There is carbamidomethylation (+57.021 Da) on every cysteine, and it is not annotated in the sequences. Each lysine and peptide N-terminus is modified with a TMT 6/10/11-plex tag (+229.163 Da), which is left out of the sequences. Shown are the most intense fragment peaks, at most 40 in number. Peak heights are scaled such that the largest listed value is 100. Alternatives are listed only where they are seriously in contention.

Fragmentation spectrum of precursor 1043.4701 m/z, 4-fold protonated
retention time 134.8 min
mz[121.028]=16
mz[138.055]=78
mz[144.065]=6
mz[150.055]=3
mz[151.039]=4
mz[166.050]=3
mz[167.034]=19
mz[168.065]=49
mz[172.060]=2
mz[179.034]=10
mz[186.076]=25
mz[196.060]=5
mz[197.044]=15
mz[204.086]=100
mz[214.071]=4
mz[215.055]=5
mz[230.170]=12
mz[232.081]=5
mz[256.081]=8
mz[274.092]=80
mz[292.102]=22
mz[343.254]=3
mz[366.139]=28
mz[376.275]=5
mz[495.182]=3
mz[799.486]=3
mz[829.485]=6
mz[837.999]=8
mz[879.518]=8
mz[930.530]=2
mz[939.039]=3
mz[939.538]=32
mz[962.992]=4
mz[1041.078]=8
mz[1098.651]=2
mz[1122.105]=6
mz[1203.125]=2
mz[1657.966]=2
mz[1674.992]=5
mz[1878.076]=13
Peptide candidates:
1. LTINQWISN(HexNAc4Hex5NeuAc3)K (confidence 90%)
PTMs: an N-glycan of composition HexNAc4Hex5NeuAc3 on N9 | Elemental formula: C166[13C]8H282N24[15N]2O89 | Monoisotopic mass: 4169.8549 Da | Precursor error: -0.9 ppm | Share of listed intensity explained: 79% | Cleavages seen: 4 of 9 | Source protein: Antithrombin-III (SERPINC1, P41361) | Residues: 217-226 | Species: Bos taurus
Fragment assignments:
mz[121.028]=16 [none]
mz[138.055]=78 [ox HexNAc fragment]
mz[144.065]=6 [ox HexNAc fragment]
mz[150.055]=3 [none]
mz[151.039]=4 [none]
mz[166.050]=3 [none]
mz[167.034]=19 [none]
mz[168.065]=49 [ox HexNAc-2H2O]
mz[172.060]=2 [none]
mz[179.034]=10 [none]
mz[186.076]=25 [ox HexNAc-H2O]
mz[196.060]=5 [none]
mz[197.044]=15 [none]
mz[204.086]=100 [ox HexNAc]
mz[214.071]=4 [none]
mz[215.055]=5 [none]
mz[230.170]=12 [tag ion]
mz[232.081]=5 [none]
mz[256.081]=8 [none]
mz[274.092]=80 [ox NeuAc-H2O]
mz[292.102]=22 [ox NeuAc]
mz[343.254]=3 [b1]
mz[366.139]=28 [ox HexHexNAc]
mz[376.275]=5 [y1]
mz[495.182]=3 [none]
mz[799.486]=3 [b5]
mz[829.485]=6 [none]
mz[837.999]=8 [Y0^2]
mz[879.518]=8 [none]
mz[930.530]=2 [none]
mz[939.039]=3 [none]
mz[939.538]=32 [Y1^2]
mz[962.992]=4 [none]
mz[1041.078]=8 [Y2^2]
mz[1098.651]=2 [b7]
mz[1122.105]=6 [Y3^2]
mz[1203.125]=2 [Y4^2]
mz[1657.966]=2 [none]
mz[1674.992]=5 [Y0]
mz[1878.076]=13 [Y1]

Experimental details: Organism(s): Mus musculus. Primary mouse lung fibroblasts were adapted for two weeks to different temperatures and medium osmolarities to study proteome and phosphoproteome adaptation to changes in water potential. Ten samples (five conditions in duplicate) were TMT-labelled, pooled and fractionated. Experimental condition: material: primary lung fibroblasts; tmt channels: control, hypoosmotic, hyperosmotic, low temperature, high temperature (duplicates) mixed in one run. Proteolysis was carried out with trypsin. Fragmentation by HCD; spectra measured on Q Exactive.